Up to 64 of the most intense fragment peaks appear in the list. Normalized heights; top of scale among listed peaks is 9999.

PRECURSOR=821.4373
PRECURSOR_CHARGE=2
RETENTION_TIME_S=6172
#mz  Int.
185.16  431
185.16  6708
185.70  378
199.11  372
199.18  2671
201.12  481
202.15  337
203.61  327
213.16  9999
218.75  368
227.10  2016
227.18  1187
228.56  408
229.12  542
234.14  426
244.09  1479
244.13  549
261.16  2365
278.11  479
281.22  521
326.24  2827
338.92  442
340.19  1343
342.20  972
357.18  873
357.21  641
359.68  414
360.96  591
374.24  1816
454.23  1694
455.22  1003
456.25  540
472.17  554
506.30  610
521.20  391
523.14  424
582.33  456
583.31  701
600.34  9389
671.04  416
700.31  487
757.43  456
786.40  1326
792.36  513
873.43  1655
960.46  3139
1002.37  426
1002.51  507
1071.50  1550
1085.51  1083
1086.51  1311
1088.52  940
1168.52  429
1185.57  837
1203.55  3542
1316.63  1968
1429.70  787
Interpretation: LVIIDQSSGEPELNK (0.99)
Calculated mass: 1640.8621 Da
Precursor error: -1.3 ppm
Share of listed intensity explained: 80%
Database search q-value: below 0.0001
Observed mass: 1640.860 Da
Annotation:
* 261.16 = y2 +NK
* 374.24 = y3 +L
* 600.34 = y5 +PE
* 786.40 = y7 +GE
* 873.43 = y8 +S
* 960.46 = y9 +S
* 1088.52 = y10 +Q
* 1203.55 = y11 +D
* 1316.63 = y12 +I
* 213.16 = b2 +LV
* 326.24 = b3 +I
* 244.13 = y2-NH3
* 357.21 = y3-NH3
* 582.33 = y5-H2O
* 583.31 = y5-NH3
* 1071.50 = y10-NH3
* 185.16 = a2
* 199.11 = int(EP-CO)
* 199.18 = int(II-CO)
* 201.12 = int(ID-CO)
* 227.10 = int(EP)
* 227.18 = int(II)
* 229.12 = int(ID)
* 244.09 = int(DQ)
* 340.19 = int(PEL)
* 342.20 = int(IID)
* 357.18 = int(IDQ)
* 454.23 = int(PELN)

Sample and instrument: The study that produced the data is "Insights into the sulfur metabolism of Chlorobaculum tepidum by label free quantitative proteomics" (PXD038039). Species sampled: Chlorobaculum tepidum TLS. Sample details: material: whole cell lysate; time: 20 hours post incubation. The digest was prepared with trypsin. Dissociation method: HCD.